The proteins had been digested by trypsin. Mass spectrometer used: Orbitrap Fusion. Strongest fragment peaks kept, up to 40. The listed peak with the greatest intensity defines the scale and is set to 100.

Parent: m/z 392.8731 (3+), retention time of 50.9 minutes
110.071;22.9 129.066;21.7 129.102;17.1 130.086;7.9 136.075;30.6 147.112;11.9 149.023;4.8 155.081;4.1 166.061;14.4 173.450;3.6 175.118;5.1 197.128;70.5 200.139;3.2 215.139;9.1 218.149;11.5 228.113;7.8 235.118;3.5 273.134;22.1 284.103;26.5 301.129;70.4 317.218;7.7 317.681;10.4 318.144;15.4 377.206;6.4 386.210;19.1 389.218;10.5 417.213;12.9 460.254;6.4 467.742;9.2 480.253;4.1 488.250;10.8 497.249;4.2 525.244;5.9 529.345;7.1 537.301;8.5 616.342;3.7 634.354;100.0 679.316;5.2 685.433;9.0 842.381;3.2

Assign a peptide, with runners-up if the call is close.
{"EIYHPGYVAK": "near certain"}

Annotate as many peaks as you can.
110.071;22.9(imm H) 129.066;21.7(n/a) 129.102;17.1(y1-H2O) 130.086;7.9(y1-NH3) 136.075;30.6(imm Y) 147.112;11.9(y1) 149.023;4.8(n/a) 155.081;4.1(internal PG) 166.061;14.4(n/a) 173.450;3.6(n/a) 175.118;5.1(n/a) 197.128;70.5(n/a) 200.139;3.2(y2-H2O) 215.139;9.1(a2) 218.149;11.5(y2) 228.113;7.8(n/a) 235.118;3.5(internal HP) 273.134;22.1(internal YH-CO) 284.103;26.5(n/a) 301.129;70.4(internal YH) 317.218;7.7(y3) 317.681;10.4(y6++) 318.144;15.4(internal PGY) 377.206;6.4(n/a) 386.210;19.1(y7++) 389.218;10.5(n/a) 417.213;12.9(internal PGYV) 460.254;6.4(n/a) 467.742;9.2(y8++) 480.253;4.1(n/a) 488.250;10.8(internal PGYVA) 497.249;4.2(n/a) 525.244;5.9(b4-H2O) 529.345;7.1(n/a) 537.301;8.5(y5) 616.342;3.7(n/a) 634.354;100.0(y6) 679.316;5.2(b6-H2O) 685.433;9.0(n/a) 842.381;3.2(b7-H2O)